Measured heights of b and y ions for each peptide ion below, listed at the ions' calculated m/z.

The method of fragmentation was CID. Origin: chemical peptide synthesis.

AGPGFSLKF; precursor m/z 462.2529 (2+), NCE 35
166.09/16 y1; 283.14/2 b4; 294.18/7 y2; 379.71/6 b8^2; 398.22/100 y7^2;
407.27/2 y3; 426.73/5 y8^2; 430.21/14 b5; 494.30/8 y4; 517.24/2 b6;
630.32/9 b7; 641.37/3 y5; 698.39/3 y6; 758.42/24 b8; 795.44/3 y7

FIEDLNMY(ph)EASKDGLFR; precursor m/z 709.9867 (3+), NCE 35
261.16/6 b2; 322.19/1 y2; 390.20/3 b3; 411.73/2 y7^2; 447.25/1 y8^2;
492.29/3 y4; 505.23/3 b4; 607.32/2 y5; 618.31/11 b5; 633.28/8 y10^2;
698.80/10 y11^2; 732.36/1 b6; 755.82/21 y12^2; 812.37/12 y13^2; 818.83/1 b13^2;
863.40/1 b7; 869.88/30 y14^2; 893.48/1 y8; 934.40/100 y15^2; 990.94/5 y16^2

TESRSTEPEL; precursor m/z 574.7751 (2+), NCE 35
231.10/5 b2; 261.14/2 y2; 358.20/60 y3; 444.71/6 b8^2; 459.73/2 y8^2;
474.23/3 b4; 487.24/6 y4; 509.23/57 b9^2; 524.25/4 y9^2; 561.26/3 b5;
662.31/5 b6; 675.32/2 y6; 791.35/100 b7; 831.42/1 y7; 888.41/5 b8;
918.45/14 y8; 1017.45/4 b9

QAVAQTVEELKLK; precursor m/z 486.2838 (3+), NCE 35
200.10/1 b2; 260.20/1 y2; 380.23/2 y6^2; 429.77/4 y7^2; 480.29/100 y8^2;
501.38/1 y4; 544.32/7 y9^2; 579.84/26 y10^2; 599.31/2 b6; 629.37/10 y11^2;
630.42/4 y5; 655.87/2 b12^2; 664.89/1 y12^2; 759.46/12 y6; 858.53/1 y7

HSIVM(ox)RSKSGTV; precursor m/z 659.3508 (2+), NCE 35
225.10/31 b2; 338.18/7 b3; 437.25/21 b4; 478.26/48 b8^2; 491.28/17 y5;
521.78/10 b9^2; 547.31/7 y10^2; 550.29/24 b10^2; 578.31/24 y6; 584.29/3 b5;
590.82/76 y11^2; 600.81/100 b11^2; 734.42/10 y7; 740.39/3 b6; 827.42/7 b7;
881.45/28 y8; 955.51/17 b8; 980.52/34 y9; 1093.60/41 y10; 1099.57/7 b10;
1180.64/14 y11

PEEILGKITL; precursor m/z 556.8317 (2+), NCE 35
227.10/33 b2; 233.15/34 y2; 346.23/6 y3; 356.15/46 b3; 384.22/3 b7^2;
440.76/39 b8^2; 443.78/2 y8^2; 469.23/71 b4; 474.33/14 y4; 491.28/50 b9^2;
508.31/4 y9^2; 531.35/100 y5; 582.31/57 b5; 639.33/14 b6; 644.43/67 y6;
757.52/27 y7; 767.43/28 b7; 880.51/56 b8; 886.56/53 y8; 981.56/17 b9;
1015.60/8 y9

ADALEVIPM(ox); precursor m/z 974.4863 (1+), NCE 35
371.19/1 b4; 376.19/4 y3; 500.24/3 b5; 599.30/27 b6; 712.39/100 b7;
809.44/3 b8

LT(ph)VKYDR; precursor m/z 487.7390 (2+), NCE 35
175.12/13 y1; 290.15/2 y2; 291.16/3 y4^2; 295.11/19 b2; 340.69/10 y5^2;
394.17/5 b3; 431.20/100 y6^2; 453.21/25 y3; 522.27/1 b4; 581.30/26 y4;
680.37/60 y5; 685.33/1 b5; 800.36/7 b6